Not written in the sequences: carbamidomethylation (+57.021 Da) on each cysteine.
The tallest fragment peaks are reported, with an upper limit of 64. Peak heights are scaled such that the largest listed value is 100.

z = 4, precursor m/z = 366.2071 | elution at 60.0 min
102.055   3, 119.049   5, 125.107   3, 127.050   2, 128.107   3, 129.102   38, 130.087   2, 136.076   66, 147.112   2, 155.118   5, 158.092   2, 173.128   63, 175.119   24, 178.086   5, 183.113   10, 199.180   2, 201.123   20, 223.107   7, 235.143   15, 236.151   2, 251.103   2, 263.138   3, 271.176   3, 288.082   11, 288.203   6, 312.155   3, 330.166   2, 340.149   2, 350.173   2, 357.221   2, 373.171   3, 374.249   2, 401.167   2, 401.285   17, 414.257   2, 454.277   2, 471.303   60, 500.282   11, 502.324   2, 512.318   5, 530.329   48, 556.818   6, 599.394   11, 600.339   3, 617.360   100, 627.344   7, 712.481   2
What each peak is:
136.076,immonium Y
158.092,y1-NH3
175.119,y1
235.143,a2
263.138,b2
288.082,int. GDD
350.173,b3
357.221,y3-NH3
373.171,int. SLGD
374.249,y3
401.167,int. LGDD
414.257,y7++
454.277,y4-NH3
471.303,y4
500.282,y9++
556.818,y10++
599.394,y5
600.339,y11++
712.481,y6
Suggested sequence: VYSLGDDLKPAKR
Confidence: 99%
Elemental formula: C65H108N18O20
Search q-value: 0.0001
Measured neutral mass: 1460.799 Da
Order taken from the database: V1-Y2, G5-D6, A11-K12

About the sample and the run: The digesting enzyme was trypsin. MS/MS acquired on Q Exactive Plus.